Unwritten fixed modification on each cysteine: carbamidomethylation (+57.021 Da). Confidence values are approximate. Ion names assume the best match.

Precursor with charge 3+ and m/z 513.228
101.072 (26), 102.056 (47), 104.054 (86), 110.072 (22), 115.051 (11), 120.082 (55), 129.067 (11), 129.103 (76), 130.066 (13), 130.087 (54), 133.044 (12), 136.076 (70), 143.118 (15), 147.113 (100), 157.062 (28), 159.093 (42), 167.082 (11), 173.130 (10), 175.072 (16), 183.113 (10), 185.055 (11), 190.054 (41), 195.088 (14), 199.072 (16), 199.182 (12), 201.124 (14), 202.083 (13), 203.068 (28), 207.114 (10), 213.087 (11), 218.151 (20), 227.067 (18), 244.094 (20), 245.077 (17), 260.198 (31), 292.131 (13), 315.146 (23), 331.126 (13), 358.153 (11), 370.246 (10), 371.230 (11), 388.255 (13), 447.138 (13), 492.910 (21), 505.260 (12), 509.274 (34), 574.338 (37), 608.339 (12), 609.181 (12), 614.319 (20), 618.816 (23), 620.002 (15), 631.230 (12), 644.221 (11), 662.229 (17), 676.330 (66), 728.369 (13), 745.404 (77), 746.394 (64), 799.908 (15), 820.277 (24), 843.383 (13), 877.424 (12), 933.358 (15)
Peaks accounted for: y1 147.113; imm. M 104.054; y6 745.404; y1-H2O 129.103; y1-NH3 130.087; imm. E 102.056; imm. W 159.093; y4 574.338; y2 260.198; b2 203.068; imm. Q 101.072; b6 662.229; a2 175.072; internal-DQS 331.126; b4 447.138; y3 388.255; y3-NH3 371.230; b6-H2O 644.221; b2-H2O 185.055; internal-GNW 358.153; y3-H2O 370.246
Leading candidate: SN[Deamidated]EDQSMGNWQIK (confidence 0.55); alternatively SNEDQ[Deamidated]SMGNWQIK (confidence 0.30); alternatively SNEDQSMGN[Deamidated]WQIK (confidence 0.10)
Precursor neutral mass: 1536.662 Da

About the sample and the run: Biological source: Homo sapiens. Sample conditions: material: colorectal tissue, microdissected cells (FFPE); clinical group: adenoma. Enzyme used for proteolysis: trypsin. For these spectra the fragmentation method was HCD.